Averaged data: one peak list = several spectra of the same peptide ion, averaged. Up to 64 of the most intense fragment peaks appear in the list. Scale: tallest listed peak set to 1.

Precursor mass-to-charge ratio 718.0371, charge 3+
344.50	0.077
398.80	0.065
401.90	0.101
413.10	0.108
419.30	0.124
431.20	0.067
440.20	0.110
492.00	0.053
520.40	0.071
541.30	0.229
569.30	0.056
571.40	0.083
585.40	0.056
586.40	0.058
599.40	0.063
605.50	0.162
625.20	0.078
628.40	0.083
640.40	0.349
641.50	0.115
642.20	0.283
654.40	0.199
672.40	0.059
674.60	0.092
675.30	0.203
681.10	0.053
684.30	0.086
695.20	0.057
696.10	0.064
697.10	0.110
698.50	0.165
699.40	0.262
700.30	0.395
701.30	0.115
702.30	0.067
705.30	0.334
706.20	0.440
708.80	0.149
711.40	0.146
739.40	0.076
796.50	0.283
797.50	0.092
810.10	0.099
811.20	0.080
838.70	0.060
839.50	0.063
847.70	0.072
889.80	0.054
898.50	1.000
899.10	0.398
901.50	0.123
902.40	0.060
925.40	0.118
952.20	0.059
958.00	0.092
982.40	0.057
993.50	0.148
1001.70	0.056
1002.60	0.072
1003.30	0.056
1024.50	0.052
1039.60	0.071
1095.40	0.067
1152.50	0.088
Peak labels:
m/z 440.20: y4
m/z 541.30: y5 +T
m/z 640.40: y6 +V
m/z 739.40: y7 +V
m/z 796.50: y8 +G
m/z 398.80: y8++
m/z 982.40: y9 +W
m/z 492.00: y9++
m/z 1039.60: y10 +G
m/z 520.40: y10++
m/z 605.50: y12++ +VA
m/z 898.50: y18++
m/z 642.20: y19+++ +K
m/z 675.30: y20+++ +V
m/z 1024.50: b10-H2O
m/z 1152.50: b12-H2O
m/z 698.50: b14-H2O++
m/z 925.40: b18++ or b9-H2O
m/z 641.50: y6 isotope
m/z 797.50: y8 isotope
Best hit: EVKPGTLCDVAGWGVVTHAGR, 99%
Formula: C94H150N28O28S | Matched intensity: 41% | Protein match: Complement factor D (Cfd, P32038)

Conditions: The sample was sourced from Rattus norvegicus. The experiment used CID for fragmentation. Fragment tolerance: 0.5 m/z.